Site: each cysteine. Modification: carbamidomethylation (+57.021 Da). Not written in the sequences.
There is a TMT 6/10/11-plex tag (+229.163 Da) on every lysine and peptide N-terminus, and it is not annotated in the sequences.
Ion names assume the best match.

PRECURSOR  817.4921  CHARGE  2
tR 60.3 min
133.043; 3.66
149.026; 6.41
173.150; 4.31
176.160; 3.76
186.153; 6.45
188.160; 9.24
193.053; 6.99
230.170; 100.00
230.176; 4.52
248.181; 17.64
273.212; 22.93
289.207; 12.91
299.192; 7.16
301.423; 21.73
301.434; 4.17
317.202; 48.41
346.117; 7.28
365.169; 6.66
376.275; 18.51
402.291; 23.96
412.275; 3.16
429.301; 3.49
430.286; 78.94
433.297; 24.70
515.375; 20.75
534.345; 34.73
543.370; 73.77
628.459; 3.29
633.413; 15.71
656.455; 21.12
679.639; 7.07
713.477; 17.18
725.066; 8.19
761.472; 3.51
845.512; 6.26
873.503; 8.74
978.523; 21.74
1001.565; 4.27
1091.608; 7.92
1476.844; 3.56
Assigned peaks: 133.043: Imm-C(cam), 230.170: intact tag, 289.207: a1, 317.202: b1, 346.117: int. GCQ, 376.275: y1, 402.291: a2, 412.275: b2-H2O, 430.286: b2, 433.297: y2, 515.375: a3, 534.345: y3, 543.370: b3, 628.459: a4, 633.413: y4, 656.455: b4, 713.477: b5, 761.472: y5, 845.512: a6, 873.503: b6, 978.523: y7, 1001.565: b7, 1091.608: y8
Peptide call: SLLIGCQVTGK
ID confidence: 99%
Molecular formula: C66[13C]8H130N16[15N]2O20S; Calculated mass: 1632.9639 Da; Error: +3.5 ppm; Backbone bonds with an ion: 10 of 10; Neutral mass: 1632.970 Da

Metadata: Organism of origin: Mus musculus. Digested with trypsin. The instrument was Q Exactive HF, and the fragmentation method was HCD.